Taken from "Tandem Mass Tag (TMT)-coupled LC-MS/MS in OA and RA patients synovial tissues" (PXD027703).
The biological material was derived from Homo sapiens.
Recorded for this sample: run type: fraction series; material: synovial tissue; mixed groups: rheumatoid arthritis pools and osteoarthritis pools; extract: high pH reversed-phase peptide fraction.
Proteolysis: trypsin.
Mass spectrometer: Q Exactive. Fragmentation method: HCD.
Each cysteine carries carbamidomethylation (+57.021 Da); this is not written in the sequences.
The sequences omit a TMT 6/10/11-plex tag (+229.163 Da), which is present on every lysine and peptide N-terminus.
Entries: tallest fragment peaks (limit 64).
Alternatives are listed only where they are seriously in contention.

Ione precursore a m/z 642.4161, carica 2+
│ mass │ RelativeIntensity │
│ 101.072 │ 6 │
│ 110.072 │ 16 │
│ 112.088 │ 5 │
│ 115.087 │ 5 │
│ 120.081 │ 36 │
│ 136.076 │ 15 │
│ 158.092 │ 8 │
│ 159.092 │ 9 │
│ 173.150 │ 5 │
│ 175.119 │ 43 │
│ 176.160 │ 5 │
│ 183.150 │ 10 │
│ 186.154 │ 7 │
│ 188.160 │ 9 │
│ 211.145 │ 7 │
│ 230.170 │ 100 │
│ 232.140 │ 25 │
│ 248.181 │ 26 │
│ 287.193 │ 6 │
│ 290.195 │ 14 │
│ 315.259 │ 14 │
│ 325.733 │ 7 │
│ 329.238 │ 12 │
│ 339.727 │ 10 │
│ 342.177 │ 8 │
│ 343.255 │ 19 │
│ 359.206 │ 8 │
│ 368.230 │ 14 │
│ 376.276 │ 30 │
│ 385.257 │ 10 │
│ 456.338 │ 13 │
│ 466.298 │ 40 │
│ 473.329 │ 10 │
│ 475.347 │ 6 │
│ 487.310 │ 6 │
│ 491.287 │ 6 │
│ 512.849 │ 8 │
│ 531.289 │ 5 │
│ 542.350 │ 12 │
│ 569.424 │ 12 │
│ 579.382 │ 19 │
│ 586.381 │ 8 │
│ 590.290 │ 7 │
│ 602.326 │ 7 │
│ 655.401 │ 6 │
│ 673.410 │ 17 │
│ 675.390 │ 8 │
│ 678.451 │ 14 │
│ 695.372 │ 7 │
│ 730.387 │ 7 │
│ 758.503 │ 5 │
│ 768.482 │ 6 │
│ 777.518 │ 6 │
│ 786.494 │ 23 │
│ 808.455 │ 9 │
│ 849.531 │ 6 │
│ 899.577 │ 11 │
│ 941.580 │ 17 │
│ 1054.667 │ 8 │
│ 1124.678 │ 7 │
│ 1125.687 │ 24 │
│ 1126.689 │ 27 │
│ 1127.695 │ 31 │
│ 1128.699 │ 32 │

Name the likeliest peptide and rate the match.
LGSVSLIPLR - very high, 99%

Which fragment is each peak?
- immonium R-NH3, 112.088
- y(1)-NH3, 158.092
- y(1), 175.119
- cleaved tag, 230.170
- a(1), 315.259
- b(1), 343.255
- y(3)-NH3, 368.230
- y(3), 385.257
- b(3), 487.310
- b(4), 586.381
- b(5)-H2O, 655.401
- b(5), 673.410
- a(6), 758.503
- b(6)-H2O, 768.482
- b(6), 786.494
- b(7), 899.577
- y(9), 941.580